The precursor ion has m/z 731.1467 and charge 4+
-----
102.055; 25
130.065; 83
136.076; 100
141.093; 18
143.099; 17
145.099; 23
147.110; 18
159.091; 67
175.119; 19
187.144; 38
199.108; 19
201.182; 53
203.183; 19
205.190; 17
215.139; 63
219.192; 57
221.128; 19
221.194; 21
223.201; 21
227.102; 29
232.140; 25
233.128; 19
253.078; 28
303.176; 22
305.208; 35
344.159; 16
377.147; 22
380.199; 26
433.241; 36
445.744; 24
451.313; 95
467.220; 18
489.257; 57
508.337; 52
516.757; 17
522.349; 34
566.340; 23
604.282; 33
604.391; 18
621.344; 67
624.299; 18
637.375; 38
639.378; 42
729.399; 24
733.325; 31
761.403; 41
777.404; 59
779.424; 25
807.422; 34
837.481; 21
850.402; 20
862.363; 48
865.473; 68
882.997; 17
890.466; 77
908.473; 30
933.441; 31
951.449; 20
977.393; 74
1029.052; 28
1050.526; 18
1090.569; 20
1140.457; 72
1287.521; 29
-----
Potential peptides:
1. (+304.21)-NAESAIEALK(+304.21)EYEPEMGK(+304.21): highly likely, 90%
PTMs: an iTRAQ 8-plex tag on the N-terminus, an iTRAQ 8-plex tag on K10 and an iTRAQ 8-plex tag on K18; Formula: C107[13C]21H209N30[15N]3O41S; Share of listed intensity explained: 24%; Cleavages seen: 7 of 17; Precursor neutral mass: 2920.558 Da; Residues the ladder does not order: N1-A5, I6-A8, L9-E11, Y12-E13, P14-E15
Peak labels: 451.313 y1, 508.337 y2, 639.378 y3, 865.473 y5, 433.241 y5^2, 777.404 b5, 1090.569 b8, 882.997 b11^2, 1029.052 b13^2, 102.055 E immonium, 136.076 Y immonium

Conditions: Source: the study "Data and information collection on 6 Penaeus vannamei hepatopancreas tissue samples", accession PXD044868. The sample analysed here came from Penaeus vannamei. Conditions of this sample: material: hepatopancreas; treatment: white spot syndrome virus infection; time: 12 h post infection. Proteins were subjected to digestion with trypsin. What were the spectra measured on? Q Exactive HF.